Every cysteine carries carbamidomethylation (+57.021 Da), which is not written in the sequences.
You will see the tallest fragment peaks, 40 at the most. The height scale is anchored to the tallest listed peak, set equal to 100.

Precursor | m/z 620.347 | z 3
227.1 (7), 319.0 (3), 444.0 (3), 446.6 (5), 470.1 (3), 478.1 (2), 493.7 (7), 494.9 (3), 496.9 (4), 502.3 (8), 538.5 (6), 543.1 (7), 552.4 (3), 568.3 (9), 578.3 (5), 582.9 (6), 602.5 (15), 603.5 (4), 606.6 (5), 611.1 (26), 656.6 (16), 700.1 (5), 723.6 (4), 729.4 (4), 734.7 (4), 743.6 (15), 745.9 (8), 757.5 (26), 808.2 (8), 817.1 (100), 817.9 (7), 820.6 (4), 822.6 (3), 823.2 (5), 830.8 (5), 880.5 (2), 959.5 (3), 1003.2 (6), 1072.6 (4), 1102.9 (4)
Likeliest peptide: [Delta:H(2)C(2)]-VTFSGLRDTVTPGELLK
Estimated probability: 0.70
Runners-up: none found
Assigned peaks: {"y15 2+": 817.1, "y7": 757.5, "y6": 656.6, "y14 2+": 743.6, "b11 2+": 602.5, "y15-H2O 2+": 808.2, "y4": 502.3, "b2": 227.1, "y13 2+": 700.1, "y10": 1072.6}

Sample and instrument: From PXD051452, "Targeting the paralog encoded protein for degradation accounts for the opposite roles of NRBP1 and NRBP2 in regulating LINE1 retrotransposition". Organism of origin: Homo sapiens. Sample conditions: strain: MCF-7; material: cells; extract: immunoprecipitate, in-gel trypsin digest. Enzymatic digestion was performed using trypsin. Low-resolution MS/MS; allow 0.5 m/z on fragment masses.